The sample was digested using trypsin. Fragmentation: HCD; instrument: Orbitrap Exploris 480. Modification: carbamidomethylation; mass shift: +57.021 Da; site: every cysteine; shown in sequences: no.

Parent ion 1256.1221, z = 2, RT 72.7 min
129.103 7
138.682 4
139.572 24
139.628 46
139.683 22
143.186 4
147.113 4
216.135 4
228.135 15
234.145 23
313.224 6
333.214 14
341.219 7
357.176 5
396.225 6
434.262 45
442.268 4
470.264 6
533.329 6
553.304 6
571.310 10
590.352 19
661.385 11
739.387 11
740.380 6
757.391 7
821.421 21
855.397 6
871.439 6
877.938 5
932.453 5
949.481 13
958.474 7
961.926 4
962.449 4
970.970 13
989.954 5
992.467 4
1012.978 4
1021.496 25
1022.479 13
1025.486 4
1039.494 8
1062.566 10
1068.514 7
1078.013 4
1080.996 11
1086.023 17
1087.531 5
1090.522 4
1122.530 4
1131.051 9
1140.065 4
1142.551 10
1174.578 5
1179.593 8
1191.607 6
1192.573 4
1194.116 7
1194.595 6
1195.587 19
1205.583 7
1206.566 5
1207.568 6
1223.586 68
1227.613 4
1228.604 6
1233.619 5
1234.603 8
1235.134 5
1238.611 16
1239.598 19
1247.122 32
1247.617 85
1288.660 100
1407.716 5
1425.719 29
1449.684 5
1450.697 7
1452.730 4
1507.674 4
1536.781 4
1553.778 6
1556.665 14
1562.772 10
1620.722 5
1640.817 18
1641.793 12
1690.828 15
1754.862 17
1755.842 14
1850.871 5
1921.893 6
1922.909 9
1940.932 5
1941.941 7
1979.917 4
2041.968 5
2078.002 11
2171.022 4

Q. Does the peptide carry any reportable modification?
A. No, none.

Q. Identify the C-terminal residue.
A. K (lysine).

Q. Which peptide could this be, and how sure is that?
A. GGLIETWNSQHPELQCAGVTVSK - almost certain

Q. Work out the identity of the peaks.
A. y1 147.11, y2 234.15, y3 333.21, y4 434.26, y5 533.33, y6 590.35, y7 661.39, y8 821.42, y9 949.48, y10 1062.57, y11 1191.61, y12 1288.66, y13 1425.72, y14 1553.78, y15 1640.82, y16 1754.86, y16 2+ 877.94, y17 1940.93, y17 2+ 970.97, y18 2041.97, y18 2+ 1021.50, y19 2171.02, y19 2+ 1086.02, y20 2+ 1142.55, y22 2+ 1227.61, b3 228.14, b4 341.22, b5 470.26, b6 571.31, b7 757.39, b8 871.44, b9 958.47, b11 1223.59, b13 1449.68, b14 1562.77, b15 1690.83, b16 1850.87, b17 1921.89, b18 2+ 989.95, b19 2078.00, b19 2+ 1039.49, y1-H2O 129.10, y2-H2O 216.14, y9-NH3 932.45, y11-NH3 1174.58, y13-H2O 1407.72, y17-H2O 1922.91, y17-NH3 2+ 962.45, y18-NH3 2+ 1012.98, b6-H2O 553.30, b7-H2O 739.39, b10-H2O 1068.51, b11-H2O 1205.58, b11-NH3 1206.57, b21-NH3 2+ 1131.05, a4 313.22, a5 442.27, a11 1195.59, parent-H2O 2+ 1247.12, parent-NH3 2+ 1247.62, b11-NH3 13C 1207.57, b13 13C 1450.70, y17 13C 1941.94

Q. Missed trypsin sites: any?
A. Missed cleavages: none.